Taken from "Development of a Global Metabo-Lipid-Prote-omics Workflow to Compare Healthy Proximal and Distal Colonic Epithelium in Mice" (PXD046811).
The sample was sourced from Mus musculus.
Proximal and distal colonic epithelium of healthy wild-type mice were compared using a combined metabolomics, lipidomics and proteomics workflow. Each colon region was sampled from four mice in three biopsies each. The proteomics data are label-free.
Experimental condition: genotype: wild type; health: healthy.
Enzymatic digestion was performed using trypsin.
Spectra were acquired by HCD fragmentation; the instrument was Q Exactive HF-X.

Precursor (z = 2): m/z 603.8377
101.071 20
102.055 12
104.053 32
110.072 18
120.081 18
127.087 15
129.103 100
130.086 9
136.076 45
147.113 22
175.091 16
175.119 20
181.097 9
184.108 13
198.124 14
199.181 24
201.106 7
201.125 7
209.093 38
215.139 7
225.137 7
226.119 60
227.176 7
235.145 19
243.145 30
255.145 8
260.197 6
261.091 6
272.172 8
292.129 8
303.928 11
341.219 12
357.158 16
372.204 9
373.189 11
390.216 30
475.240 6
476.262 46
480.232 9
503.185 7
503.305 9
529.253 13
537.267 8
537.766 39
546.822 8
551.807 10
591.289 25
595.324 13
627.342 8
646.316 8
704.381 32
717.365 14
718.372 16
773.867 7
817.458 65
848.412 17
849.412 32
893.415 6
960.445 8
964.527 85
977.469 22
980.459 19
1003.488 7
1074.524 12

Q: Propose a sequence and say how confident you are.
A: NKFLIDGFPR, 99%

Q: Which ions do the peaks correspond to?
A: 964.53 [y8]; 817.46 [y7]; 226.12 [b2-NH3]; 476.26 [y4]; 704.38 [y6]; 390.22 [b3]; 243.15 [b2]; 591.29 [y5]; 175.12 [y1]; 120.08 [F immonium]; 595.32 [precursor-NH3++]; 373.19 [b3-NH3]; 372.20 [b3-H2O]; 272.17 [y2]; 255.15 [y2-NH3]; 225.14 [b2-H2O]

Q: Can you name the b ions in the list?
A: b2 and b3.

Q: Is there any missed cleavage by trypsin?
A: 1, located after K2.

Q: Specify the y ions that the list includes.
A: y1, y2, y4, y5, y6, y7 and y8.

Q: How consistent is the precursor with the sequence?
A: Referenced to the computed m/z of 603.8351, the error is +4.3 ppm.